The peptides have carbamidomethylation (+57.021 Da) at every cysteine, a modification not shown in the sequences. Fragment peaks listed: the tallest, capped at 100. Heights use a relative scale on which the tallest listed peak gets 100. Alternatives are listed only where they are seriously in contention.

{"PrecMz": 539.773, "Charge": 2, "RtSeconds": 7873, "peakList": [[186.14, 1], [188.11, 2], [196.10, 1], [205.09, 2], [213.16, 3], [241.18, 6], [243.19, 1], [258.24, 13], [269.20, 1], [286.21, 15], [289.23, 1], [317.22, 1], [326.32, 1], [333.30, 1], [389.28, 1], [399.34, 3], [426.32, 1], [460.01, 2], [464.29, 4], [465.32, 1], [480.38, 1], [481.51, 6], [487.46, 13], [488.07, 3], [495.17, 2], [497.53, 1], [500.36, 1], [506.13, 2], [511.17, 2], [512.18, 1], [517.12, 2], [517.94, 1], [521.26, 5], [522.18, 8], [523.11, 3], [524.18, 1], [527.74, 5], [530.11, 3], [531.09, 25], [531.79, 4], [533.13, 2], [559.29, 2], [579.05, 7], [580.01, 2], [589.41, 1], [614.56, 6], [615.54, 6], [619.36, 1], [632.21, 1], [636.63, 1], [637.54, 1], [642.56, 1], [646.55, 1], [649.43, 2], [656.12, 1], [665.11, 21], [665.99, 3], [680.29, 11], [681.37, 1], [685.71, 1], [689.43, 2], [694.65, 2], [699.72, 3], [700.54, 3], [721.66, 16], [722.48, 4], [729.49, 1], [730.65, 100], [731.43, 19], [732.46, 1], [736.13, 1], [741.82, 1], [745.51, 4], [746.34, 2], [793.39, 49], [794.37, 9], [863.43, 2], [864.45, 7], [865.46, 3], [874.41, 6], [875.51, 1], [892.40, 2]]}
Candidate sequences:
* WVLTDMKW (confidence 0.99)
Explained intensity: 28%; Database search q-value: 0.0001; Protein: Polypeptide N-acetylgalactosaminyltransferase (A0A8W8MGG8); Location: 611-618; Species: Magallana gigas; Observed mass: 1077.531 Da
Peaks accounted for: {"258.24": "a2", "286.21": "b2", "399.34": "b3", "464.29": "y3", "465.32": "y3+i", "531.09": "precursor-H2O²⁺", "680.29": "y5", "681.37": "y5+i", "793.39": "y6", "794.37": "y6+i"}

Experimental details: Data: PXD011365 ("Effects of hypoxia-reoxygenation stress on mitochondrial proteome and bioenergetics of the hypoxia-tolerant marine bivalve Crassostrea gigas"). Sample origin: Magallana gigas. Conditions of this sample: material: gill mitochondria; extract: phosphoprotein-enriched mitochondrial proteins. For digestion, trypsin was used. Precursors were fragmented using CID. The fragment scans are low resolution (about ±0.5 m/z).